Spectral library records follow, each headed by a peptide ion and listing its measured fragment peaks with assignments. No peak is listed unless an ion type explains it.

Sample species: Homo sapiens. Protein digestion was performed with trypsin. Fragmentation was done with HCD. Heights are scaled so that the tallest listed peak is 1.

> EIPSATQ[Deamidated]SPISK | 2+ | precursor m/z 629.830
508.7638, 1.00 "y10^2+"; 215.1380, 0.73 "a2"; 129.1017, 0.59 "y1-H2O";
919.4703, 0.58 "y9"; 832.4365, 0.47 "y8"; 1016.5196, 0.45 "y10";
147.1121, 0.45 "y1"; 243.1329, 0.35 "b2"; 761.3998, 0.29 "y7";
531.3107, 0.25 "y5"; 130.0858, 0.23 "y1-NH3"; 444.2817, 0.22 "y4";
234.1440, 0.22 "y2"; 238.1176, 0.14 "int. PSA-H2O"; 1025.5012, 0.13 "b10";
256.1280, 0.12 "int. PSA"; 499.7587, 0.11 "y10-H2O^2+"; 357.1755, 0.11 "int. PSAT";
660.3563, 0.11 "y6"; 901.4602, 0.06 "y9-H2O"; 225.1229, 0.05 "b2-H2O"
Reliability: 0.99